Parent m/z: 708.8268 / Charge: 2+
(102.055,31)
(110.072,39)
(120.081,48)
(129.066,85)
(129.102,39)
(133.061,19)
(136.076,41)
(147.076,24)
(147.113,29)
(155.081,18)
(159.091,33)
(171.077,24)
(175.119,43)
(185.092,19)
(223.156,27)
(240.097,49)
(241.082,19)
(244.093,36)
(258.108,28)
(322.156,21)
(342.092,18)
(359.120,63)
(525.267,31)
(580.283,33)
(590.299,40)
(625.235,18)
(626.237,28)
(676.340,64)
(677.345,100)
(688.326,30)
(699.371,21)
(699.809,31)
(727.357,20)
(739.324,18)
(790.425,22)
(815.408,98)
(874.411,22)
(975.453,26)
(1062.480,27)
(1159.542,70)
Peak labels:
m/z 147.113: y1+
m/z 525.267: y4+
m/z 688.326: y5+
m/z 874.411: y6+
m/z 975.453: y7+
m/z 1062.480: y8+
m/z 1159.542: y9+
m/z 258.108: b2+
m/z 129.102: y1-H2O+
m/z 240.097: b2-H2O+
m/z 241.082: b2-NH3+
m/z 102.055: a1+
m/z 136.076: Imm-Y
m/z 159.091: Imm-W
Shortlist:
* EQPSTWYSQYK - almost certain, 99%
Modifications: none | Molecular formula: C65H89N15O21 | Calculated monoisotopic mass: 1415.6357 Da | Backbone bonds with an ion: 7 of 10 | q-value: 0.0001 | Source protein: Isoform 2 of Collagen alpha-1(V) chain (COL5A1, P20908-2) | Species: Homo sapiens

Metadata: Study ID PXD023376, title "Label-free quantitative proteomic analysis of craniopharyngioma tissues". Taxon: Homo sapiens. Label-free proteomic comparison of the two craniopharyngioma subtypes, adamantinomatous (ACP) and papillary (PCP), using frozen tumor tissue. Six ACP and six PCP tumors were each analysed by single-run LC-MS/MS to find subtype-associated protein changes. Conditions of this sample: material: tumor tissue; clinical group: papillary craniopharyngioma. Protease: trypsin. Instrument: Q Exactive Plus, HCD.